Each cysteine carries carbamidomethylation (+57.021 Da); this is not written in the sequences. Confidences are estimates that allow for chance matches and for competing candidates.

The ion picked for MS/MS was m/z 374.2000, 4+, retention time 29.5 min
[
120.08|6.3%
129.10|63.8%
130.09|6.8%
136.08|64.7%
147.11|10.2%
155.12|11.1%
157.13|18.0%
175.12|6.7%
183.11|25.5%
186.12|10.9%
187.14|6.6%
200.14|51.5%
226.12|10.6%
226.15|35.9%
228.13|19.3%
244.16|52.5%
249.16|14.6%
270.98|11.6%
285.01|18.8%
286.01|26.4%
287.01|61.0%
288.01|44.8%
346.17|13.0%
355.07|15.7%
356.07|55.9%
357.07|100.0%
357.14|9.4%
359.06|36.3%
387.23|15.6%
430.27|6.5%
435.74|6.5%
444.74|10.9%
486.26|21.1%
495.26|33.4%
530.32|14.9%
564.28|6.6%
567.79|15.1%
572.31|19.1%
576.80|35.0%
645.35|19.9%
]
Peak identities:
y1: 147.11
y2: 244.16
y5: 530.32
y6: 645.35
y7^2: 387.23
y8^2: 444.74
y9^2: 495.26
y10^2: 576.80
y1-18: 129.10
y1-17: 130.09
y2-18: 226.15
y8-18^2: 435.74
y9-18^2: 486.26
y10-18^2: 567.79
Imm-Y: 136.08
Best match: IN[+0.9840]LYTDKDTGKPK [98%]
Modified residues: deamidation on N2
Theoretical neutral mass: 1492.7773 Da
Mass error: -4.3 ppm
Explained intensity: 40%
Protein: TATA-binding protein-associated factor 2N (TAF15, Q92804)
Position in protein: 271-283
Organism: Homo sapiens
Precursor neutral mass: 1492.771 Da

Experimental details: Sample organism: Homo sapiens. Peptide fragmentation: HCD.